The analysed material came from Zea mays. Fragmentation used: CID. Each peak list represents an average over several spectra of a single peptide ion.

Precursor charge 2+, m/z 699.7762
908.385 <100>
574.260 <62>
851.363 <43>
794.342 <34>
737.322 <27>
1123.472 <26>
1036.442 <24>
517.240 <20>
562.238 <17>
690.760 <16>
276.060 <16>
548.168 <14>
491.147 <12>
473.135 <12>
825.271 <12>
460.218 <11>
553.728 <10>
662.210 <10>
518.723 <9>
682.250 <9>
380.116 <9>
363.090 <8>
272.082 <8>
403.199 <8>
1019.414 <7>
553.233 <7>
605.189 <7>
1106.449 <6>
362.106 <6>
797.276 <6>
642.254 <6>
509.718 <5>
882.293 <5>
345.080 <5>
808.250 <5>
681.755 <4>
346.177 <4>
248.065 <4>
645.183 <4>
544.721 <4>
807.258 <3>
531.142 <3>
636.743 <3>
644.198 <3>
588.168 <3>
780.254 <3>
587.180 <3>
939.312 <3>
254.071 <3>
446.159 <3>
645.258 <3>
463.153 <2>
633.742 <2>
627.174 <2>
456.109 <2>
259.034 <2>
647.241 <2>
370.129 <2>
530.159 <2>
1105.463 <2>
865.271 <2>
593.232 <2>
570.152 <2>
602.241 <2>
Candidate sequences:
#1 DC(cam)SQGGGYGGGGGGGR [high]
Modifications: carbamidomethylation on C2 | Formula: C52H79N21O23S | Theoretical neutral mass: 1397.5378 Da | Intensity explained: 89% | Cleavages seen: 12 of 15
Annotated peaks:
908.39	y12
574.26	y8
851.36	y11
794.34	y10
737.32	y9
1123.47	y14
1036.44	y13
517.24	y7
562.24	y14^2+
690.76	precursor-H2O^2+
276.06	b2
548.17	b5
491.15	b4
473.14	b4-H2O
825.27	b8
460.22	y6
553.73	y14-NH3^2+
662.21	b7
518.72	y13^2+
363.09	b3
403.20	y5
1019.41	y13-NH3
553.23	y14-H2O^2+
605.19	b6
1106.45	y14-NH3
797.28	a8
642.25	y15^2+
882.29	b9
345.08	b3-H2O
808.25	b8-NH3
346.18	y4
248.07	a2
645.18	b7-NH3
807.26	b8-H2O
531.14	b5-NH3
644.20	b7-H2O
588.17	b6-NH3
587.18	b6-H2O
939.31	b10
463.15	a4
633.74	y15-NH3^2+
530.16	b5-H2O
1105.46	y14-H2O
865.27	b9-NH3